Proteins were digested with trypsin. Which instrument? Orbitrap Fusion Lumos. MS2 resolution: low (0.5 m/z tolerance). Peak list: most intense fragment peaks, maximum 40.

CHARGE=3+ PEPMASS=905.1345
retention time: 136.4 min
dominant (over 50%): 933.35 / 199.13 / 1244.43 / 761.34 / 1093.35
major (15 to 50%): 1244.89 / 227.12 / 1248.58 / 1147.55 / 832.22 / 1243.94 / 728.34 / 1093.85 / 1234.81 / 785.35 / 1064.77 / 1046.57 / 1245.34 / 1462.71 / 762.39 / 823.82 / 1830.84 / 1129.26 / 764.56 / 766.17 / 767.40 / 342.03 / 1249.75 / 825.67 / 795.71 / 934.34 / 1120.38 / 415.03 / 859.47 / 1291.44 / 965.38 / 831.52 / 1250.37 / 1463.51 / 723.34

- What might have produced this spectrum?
  LLDDAGTVVDDHTLTTITASDLLASR (99%)

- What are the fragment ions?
  933.35 y9
199.13 a2
1244.43 y24²⁺
761.34 y7
1093.35 y21²⁺
227.12 b2
1248.58 y12
1147.55 y11
832.22 y8
785.35 b8
1064.77 y20²⁺
1046.57 y10
1462.71 y14
762.39 y7 iso1
1129.26 y22²⁺
342.03 b3
1249.75 y12 iso1
934.34 y9 iso1
965.38 y18²⁺

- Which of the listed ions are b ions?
  b2, b3 and b8.

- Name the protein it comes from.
  Protein CbxX, chromosomal (cbxXC, P40118), residues 277 to 302.

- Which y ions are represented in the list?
  y7, y8, y9, y10, y11, y12, y14, y18, y20, y21, y22 and y24.

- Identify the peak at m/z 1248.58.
  The peak at m/z 1248.58 is y12: the last 12 residues (TTITASDLLASR), charge 1+.